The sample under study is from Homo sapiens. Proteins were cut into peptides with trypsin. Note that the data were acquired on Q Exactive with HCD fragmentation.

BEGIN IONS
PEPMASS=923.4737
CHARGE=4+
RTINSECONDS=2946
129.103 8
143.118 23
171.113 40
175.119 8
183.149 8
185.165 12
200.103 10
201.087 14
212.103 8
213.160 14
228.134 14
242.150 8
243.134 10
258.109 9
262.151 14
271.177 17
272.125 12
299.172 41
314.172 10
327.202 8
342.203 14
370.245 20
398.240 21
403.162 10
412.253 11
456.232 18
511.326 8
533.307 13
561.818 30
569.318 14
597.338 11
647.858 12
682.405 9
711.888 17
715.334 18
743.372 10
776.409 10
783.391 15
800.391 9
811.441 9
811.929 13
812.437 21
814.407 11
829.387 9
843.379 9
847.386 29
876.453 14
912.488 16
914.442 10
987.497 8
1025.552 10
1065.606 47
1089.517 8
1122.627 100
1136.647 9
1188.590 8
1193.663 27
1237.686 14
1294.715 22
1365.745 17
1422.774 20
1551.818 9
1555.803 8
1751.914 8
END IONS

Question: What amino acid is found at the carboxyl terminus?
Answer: That is arginine (R).

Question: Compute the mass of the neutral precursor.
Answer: 3689.866 Da, found by subtracting 1.00728 from the m/z and multiplying the difference by 4.

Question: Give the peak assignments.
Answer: 175.119 (y(1) +R); 262.151 (y(2) +S); 456.232 (y(3) +H[+57.0215]); 569.318 (y(4) +L); 682.405 (y(5) +L); 228.134 (y(5)^3); 811.441 (y(6) +E); 912.488 (y(7) +T); 1122.627 (y(9) +PL); 561.818 (y(9)^2); 1193.663 (y(10) +A); 597.338 (y(10)^2); 1294.715 (y(11) +T); 647.858 (y(11)^2); 1365.745 (y(12) +A); 1422.774 (y(13) +G); 711.888 (y(13)^2); 1551.818 (y(14) +E); 776.409 (y(14)^2); 811.929 (y(15)^2 +A); 1751.914 (y(16) +E); 876.453 (y(16)^2); 171.113 (b(2) +VA); 242.150 (b(3) +A); 299.172 (b(4) +G); 398.240 (b(5) +V); 511.326 (b(6) +L); 800.391 (b(8) +C[+57.0215]E); 143.118 (a(2)); 271.177 (a(4)); 370.245 (a(5)); 185.165 (int VL-CO); 200.103 (int AQ); 201.087 (int EA); 213.160 (int VL); 243.134 (int EL); 258.109 (int AEG); 272.125 (int EAA); 314.172 (int ELA); 403.162 (int LC[+57.0215]E); 812.437 (y(15)^2 M+1)

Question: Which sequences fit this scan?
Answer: VAAGVLC[+57.0215]ELAQDKEAAEAIEAEGATAPLTELLH[+57.0215]SR [90%]